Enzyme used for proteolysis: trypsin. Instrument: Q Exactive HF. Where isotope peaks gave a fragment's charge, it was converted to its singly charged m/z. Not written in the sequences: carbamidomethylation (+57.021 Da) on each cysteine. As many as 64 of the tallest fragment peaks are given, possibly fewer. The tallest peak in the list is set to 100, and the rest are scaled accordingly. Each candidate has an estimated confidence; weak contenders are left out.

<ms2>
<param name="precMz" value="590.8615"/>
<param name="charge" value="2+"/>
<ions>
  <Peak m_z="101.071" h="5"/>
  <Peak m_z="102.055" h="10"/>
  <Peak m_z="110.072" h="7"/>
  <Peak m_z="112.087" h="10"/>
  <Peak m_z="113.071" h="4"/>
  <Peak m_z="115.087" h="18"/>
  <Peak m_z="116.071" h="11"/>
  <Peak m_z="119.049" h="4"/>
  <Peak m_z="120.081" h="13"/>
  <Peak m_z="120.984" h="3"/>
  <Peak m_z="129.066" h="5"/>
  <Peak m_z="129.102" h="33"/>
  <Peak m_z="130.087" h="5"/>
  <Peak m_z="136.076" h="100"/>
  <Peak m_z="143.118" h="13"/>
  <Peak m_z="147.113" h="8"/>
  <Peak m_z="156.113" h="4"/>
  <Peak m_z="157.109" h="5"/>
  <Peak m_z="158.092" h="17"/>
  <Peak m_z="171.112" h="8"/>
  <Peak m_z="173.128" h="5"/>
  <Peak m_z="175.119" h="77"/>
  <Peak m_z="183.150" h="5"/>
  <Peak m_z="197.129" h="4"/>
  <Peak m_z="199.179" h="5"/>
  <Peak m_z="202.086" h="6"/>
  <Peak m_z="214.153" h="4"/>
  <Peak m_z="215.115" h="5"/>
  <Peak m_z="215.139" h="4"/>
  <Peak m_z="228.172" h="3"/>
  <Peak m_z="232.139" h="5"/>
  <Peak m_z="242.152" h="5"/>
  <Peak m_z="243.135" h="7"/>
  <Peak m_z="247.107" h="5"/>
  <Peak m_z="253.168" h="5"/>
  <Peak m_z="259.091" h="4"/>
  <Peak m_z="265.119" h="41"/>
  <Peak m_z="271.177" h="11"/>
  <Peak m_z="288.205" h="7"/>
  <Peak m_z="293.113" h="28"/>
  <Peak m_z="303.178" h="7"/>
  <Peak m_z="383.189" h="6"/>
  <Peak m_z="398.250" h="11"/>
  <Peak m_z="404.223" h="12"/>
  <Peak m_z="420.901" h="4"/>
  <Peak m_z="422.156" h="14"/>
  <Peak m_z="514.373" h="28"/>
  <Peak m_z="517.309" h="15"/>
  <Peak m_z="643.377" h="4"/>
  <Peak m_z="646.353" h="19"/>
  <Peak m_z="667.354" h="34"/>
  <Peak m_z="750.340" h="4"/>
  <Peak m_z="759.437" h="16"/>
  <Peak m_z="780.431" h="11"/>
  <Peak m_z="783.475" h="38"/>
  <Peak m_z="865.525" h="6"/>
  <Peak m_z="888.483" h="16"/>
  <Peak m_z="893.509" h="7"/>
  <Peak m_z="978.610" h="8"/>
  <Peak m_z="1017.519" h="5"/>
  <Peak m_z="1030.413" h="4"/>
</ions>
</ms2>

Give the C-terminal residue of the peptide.
R, that is, arginine.

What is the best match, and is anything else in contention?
{"AGIRPGDIILR": "secure"}

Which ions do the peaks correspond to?
101.07 -> a(2); 112.09 -> imm. R-NH3; 129.07 -> b(2); 157.11 -> y(1)-H2O; 158.09 -> y(1)-NH3; 175.12 -> y(1); 214.15 -> a(3); 242.15 -> b(3); 271.18 -> y(2)-NH3; 288.21 -> y(2); 398.25 -> b(4); 514.37 -> y(4); 667.35 -> b(7); 780.43 -> b(8); 783.48 -> y(7); 865.53 -> a(9); 893.51 -> b(9)